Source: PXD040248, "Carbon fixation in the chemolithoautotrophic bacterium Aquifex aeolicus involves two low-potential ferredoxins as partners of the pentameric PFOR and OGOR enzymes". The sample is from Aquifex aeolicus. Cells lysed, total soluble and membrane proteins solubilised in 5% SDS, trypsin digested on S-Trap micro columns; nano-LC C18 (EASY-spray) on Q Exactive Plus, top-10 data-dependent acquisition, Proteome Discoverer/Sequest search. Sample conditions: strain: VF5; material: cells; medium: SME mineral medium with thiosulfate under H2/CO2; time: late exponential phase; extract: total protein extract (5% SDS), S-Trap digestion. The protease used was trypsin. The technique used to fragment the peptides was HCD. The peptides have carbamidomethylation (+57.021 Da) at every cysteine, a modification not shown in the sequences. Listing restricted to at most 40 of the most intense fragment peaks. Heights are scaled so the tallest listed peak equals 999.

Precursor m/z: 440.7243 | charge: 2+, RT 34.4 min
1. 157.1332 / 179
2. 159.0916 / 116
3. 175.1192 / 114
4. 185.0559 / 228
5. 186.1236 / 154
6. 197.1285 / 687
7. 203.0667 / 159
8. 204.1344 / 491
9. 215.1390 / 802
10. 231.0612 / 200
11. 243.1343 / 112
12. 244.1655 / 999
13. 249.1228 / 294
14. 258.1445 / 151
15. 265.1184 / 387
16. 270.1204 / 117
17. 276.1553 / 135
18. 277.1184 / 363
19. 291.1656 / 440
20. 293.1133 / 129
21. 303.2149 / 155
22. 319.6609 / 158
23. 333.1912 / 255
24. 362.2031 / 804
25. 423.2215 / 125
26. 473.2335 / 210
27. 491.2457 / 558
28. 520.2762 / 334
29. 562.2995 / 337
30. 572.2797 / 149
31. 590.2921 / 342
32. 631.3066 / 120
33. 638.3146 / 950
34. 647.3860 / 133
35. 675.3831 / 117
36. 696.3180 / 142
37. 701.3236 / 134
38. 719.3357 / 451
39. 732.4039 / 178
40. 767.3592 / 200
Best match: LEFAESGK, probability 95%
Elemental formula: C39H61N9O14
Theoretical neutral mass: 879.4338 Da
Intensity explained: 39%
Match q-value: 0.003
Organism: Aquifex aeolicus
Termini: one end was not made by the enzyme
Residues the ladder does not order: A4-E5, G7-K8
Fragment assignments:
204.1344 → y2
291.1656 → y3
491.2457 → y5
638.3146 → y6
319.6609 → y6^2
767.3592 → y7
243.1343 → b2
186.1236 → y2-H2O
473.2335 → y5-H2O
215.1390 → a2
249.1228 → internal EF-CO
277.1184 → internal EF